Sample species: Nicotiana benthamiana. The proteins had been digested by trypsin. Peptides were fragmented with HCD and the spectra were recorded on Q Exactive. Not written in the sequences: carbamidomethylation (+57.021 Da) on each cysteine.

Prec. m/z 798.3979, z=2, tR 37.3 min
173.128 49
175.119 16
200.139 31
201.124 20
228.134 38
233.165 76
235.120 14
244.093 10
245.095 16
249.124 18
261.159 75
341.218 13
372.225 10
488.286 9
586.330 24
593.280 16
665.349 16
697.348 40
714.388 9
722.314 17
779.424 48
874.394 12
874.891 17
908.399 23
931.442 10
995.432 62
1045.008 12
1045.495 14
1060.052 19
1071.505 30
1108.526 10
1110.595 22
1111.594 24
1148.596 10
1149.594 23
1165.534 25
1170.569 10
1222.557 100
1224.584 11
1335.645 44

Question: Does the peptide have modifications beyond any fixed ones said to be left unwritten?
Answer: No modification to report.

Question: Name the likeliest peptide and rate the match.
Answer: LFIGGISWETSEEK, secure

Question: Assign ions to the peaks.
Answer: [(173.128, "internal IS-28"), (201.124, "internal IS"), (228.134, "internal IGG"), (233.165, "a2"), (261.159, "b2"), (341.218, "internal IGGI"), (488.286, "b5"), (593.280, "y5"), (722.314, "y6"), (908.399, "y7"), (995.432, "y8"), (1108.526, "y9"), (1165.534, "y10"), (1222.557, "y11"), (1335.645, "y12")]

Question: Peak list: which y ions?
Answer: y5, y6, y7, y8, y9, y10, y11 and y12.